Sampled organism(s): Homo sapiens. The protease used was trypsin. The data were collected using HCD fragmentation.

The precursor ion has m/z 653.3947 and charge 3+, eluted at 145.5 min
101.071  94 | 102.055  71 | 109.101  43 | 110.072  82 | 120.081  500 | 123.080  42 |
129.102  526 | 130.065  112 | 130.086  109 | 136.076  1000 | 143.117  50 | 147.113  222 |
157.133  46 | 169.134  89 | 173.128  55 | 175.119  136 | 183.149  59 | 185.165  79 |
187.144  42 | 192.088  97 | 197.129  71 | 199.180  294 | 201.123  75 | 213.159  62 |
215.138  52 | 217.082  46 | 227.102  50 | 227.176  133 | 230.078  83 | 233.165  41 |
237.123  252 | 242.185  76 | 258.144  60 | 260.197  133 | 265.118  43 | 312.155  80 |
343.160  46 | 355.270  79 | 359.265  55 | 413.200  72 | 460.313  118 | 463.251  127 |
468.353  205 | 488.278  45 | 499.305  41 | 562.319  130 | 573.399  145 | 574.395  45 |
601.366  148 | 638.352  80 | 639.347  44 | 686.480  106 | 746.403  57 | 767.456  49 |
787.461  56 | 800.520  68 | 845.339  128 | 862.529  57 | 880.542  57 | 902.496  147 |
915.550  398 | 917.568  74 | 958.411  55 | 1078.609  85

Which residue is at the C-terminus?
Lysine, written K.

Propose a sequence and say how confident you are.
LLKIPVDTYN(deam)NILTVLK
Conf.: 90%
Next best: LLKIPVDTYNN(deam)ILTVLK, 5%
Positional isomers that this scan does not fully resolve.

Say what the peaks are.
m/z 129.102: y1-H2O
m/z 130.086: y1-NH3
m/z 136.076: Y immonium
m/z 147.113: y1
m/z 169.134: b3-H2O^2
m/z 173.128: TV-CO internal
m/z 185.165: VL-CO internal
m/z 187.144: LT-CO internal
m/z 197.129: PV internal
m/z 199.180: a2
m/z 201.123: TV internal
m/z 213.159: VL internal
m/z 215.138: LT internal
m/z 217.082: DT internal
m/z 227.176: b2
m/z 230.078: N(deam)N internal
m/z 237.123: TY-CO internal
m/z 242.185: y2-H2O
m/z 260.197: y2
m/z 265.118: TY internal
m/z 312.155: PVD internal
m/z 343.160: N(deam)NI internal
m/z 355.270: b3
m/z 359.265: y3
m/z 413.200: PVDT internal
m/z 460.313: y4
m/z 468.353: b4
m/z 573.399: y5
m/z 686.480: y6
m/z 800.520: y7
m/z 862.529: b8-H2O
m/z 880.542: b8
m/z 915.550: y8
m/z 1078.609: y9

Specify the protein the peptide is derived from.
Vacuolar protein sorting-associated protein 35 (VPS35, Q96QK1), residues 401 to 417.

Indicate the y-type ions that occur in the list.
y1, y2, y3, y4, y5, y6, y7, y8 and y9.